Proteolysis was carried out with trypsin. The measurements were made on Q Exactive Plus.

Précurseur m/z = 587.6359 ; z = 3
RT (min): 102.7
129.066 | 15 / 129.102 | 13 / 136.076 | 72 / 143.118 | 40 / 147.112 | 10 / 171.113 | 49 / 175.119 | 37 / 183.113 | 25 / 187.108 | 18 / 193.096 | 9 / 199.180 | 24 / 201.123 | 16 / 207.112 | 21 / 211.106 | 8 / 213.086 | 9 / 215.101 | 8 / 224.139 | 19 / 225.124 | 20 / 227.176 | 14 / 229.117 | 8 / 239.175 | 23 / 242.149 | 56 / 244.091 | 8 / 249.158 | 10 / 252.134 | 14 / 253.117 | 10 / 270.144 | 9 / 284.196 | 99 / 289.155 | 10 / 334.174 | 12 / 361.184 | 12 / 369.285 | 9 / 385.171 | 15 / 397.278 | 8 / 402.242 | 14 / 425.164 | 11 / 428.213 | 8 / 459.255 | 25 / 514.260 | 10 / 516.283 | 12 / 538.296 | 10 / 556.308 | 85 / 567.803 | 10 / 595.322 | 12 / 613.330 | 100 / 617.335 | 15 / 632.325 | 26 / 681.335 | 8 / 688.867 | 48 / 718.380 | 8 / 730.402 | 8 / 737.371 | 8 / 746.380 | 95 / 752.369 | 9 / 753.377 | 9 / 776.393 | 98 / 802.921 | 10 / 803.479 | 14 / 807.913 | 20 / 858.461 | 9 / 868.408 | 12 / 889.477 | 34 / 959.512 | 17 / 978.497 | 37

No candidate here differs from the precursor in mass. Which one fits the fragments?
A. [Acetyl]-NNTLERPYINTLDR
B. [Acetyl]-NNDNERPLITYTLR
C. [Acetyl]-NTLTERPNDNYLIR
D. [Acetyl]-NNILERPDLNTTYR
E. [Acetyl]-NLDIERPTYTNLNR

Answer: E
Compare the matched b and y ions: 2 for A, 2 for B, 2 for C, 2 for D and 12 for E.

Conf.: high
Ion assignments:
175.119	y1
402.242	y3
516.283	y4
617.335	y5
978.497	y8
567.803	y9 2+
632.325	y10 2+
688.867	y11 2+
746.380	y12 2+
802.921	y13 2+
270.144	b2
385.171	b3
737.371	y12-H2O 2+
252.134	b2-H2O
253.117	b2-NH3
129.066	a1
242.149	a2
514.260	internal DIER
136.076	Imm-Y